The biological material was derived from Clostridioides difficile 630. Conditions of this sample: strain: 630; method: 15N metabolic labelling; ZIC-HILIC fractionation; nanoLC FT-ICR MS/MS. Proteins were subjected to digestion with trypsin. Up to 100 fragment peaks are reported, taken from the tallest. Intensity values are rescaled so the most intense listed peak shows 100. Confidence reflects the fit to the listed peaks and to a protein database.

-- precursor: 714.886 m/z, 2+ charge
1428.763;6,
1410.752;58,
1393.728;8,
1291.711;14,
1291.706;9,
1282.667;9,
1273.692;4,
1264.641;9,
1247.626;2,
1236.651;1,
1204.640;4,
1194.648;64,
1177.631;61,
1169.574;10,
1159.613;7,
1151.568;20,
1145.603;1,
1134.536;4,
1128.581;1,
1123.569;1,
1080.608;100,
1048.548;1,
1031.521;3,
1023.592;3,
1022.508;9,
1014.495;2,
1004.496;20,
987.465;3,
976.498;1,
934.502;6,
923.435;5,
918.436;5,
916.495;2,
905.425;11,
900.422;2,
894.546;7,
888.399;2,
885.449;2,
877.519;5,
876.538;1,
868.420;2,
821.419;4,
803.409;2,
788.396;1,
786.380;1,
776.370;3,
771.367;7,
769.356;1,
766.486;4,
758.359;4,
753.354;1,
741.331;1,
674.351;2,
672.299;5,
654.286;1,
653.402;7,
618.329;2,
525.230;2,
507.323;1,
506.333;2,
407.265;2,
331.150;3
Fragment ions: 331.15: b3-H2O; 407.27: y3; 506.33: y4; 653.40: y5; 758.36: b7-H2O; 766.49: y6; 776.37: b7; 877.52: y7-NH3; 894.55: y7; 905.43: b8-H2O; 923.44: b8; 1004.50: b9-H2O; 1022.51: b9; 1023.59: y8; 1080.61: y9; 1151.57: b10-H2O; 1169.57: b10; 1177.63: y10-NH3; 1194.65: y10; 1264.64: b11-H2O; 1273.69: y11-H2O; 1282.67: b11; 1291.71: y11; 1428.76: prec
Plausible peptides:
1) HPNGEQIFVFLK (99%)
PTMs: none | Molecular formula: C68H101N17O17 | Calculated mass: 1427.7561 Da | Matched intensity: 69% | Cleavages seen: 11 of 11 | From protein: Cupin type-2 domain-containing protein (CD630_18800, Q187J3) | Protein positions: 50-61 | Order not fixed by the main ion series: none